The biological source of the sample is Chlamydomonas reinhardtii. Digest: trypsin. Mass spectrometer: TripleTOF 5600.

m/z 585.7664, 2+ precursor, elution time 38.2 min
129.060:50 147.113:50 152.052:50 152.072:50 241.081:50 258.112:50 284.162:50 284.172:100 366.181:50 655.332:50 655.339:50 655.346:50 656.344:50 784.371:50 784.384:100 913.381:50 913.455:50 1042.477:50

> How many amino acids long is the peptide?
It contains 10 residues.

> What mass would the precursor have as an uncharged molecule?
Evaluating 2 × (m/z − 1.00728) gives 1169.518 Da.

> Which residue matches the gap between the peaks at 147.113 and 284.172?
That is a gap of 137.059, so it matches histidine (H) (residue mass 137.059).

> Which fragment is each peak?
{"y1 +K": 147.11, "y2 +H": 284.17, "y5 +ANW": 655.33, "y6 +E": 784.37, "y8 +EE": 1042.48, "b3 +GAE": 258.11}

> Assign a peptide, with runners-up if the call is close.
GAEEEANWHK (99%)

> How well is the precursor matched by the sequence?
The m/z should be 585.7624 in theory, so the error is +6.9 ppm.